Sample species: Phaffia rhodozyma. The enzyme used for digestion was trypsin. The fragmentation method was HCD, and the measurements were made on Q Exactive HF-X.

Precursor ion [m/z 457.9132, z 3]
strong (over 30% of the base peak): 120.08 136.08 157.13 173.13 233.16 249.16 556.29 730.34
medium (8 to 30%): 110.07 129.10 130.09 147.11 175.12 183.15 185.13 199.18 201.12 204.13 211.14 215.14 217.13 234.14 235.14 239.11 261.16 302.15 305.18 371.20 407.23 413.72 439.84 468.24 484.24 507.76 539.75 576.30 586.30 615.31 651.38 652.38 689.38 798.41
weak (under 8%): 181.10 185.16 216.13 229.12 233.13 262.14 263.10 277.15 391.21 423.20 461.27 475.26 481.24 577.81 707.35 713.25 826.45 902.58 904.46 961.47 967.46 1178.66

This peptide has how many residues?
Residue count: 12.

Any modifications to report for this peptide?
No, none to report.

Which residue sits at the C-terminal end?
Lysine [K].

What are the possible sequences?
FIPSTHIDNLSK, 99%

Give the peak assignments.
| m/z | ion |
|---|---|
| 110.07 | immonium H |
| 120.08 | immonium F |
| 129.10 | y1-18 |
| 130.09 | y1-17 |
| 147.11 | y1 |
| 216.13 | y2-18 |
| 233.16 | a2 |
| 234.14 | y2 |
| 261.16 | b2 |
| 371.20 | y10^3 |
| 413.72 | y7^2 |
| 423.20 | int PSTH |
| 461.27 | y4 |
| 507.76 | y9^2 |
| 556.29 | y10^2 |
| 576.30 | y5 |
| 689.38 | y6 |
| 826.45 | y7 |